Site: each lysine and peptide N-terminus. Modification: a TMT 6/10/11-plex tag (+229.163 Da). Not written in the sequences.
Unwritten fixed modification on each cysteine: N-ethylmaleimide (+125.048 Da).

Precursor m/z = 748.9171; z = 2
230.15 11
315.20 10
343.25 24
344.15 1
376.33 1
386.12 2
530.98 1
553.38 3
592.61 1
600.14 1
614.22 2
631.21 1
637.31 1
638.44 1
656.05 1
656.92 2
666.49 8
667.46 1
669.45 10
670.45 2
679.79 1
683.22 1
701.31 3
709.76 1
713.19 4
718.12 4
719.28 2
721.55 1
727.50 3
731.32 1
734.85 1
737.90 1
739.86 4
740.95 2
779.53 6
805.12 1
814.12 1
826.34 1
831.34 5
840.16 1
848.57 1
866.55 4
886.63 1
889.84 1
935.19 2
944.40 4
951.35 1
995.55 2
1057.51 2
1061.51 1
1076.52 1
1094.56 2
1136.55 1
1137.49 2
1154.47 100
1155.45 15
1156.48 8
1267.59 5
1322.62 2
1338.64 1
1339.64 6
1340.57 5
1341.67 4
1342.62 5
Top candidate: LPLLLSCCR
Probability correct: 99%
Also possible: -
Elemental formula: C64[13C]4H114N15[15N]O17S2
Precursor mass error: +6.9 ppm
Bond coverage: 7 of 8
Protein match: Integrator complex subunit 1 (Ints1, Q6P4S8)
Protein positions: 1767-1775
Organism: Mus musculus
Stretches of unproven order: C8-R9
Peak annotations: 315.20 is a1, 343.25 is b1, 553.38 is b3, 614.22 is y3-NH3, 631.21 is y3, 666.49 is b4, 667.46 is b4 iso1, 701.31 is y4-NH3, 718.12 is y4, 719.28 is y4 iso1, 739.86 is prec-H2O 2+, 779.53 is b5, 831.34 is y5, 866.55 is b6, 944.40 is y6, 1057.51 is y7, 1094.56 is b7, 1154.47 is y8, 1155.45 is y8 iso1

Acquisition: Sample origin: Mus musculus. The sample was digested using trypsin. For these measurements the instrument was LTQ Orbitrap Velos and fragmentation was done by CID. MS2 resolution: low (0.5 m/z tolerance).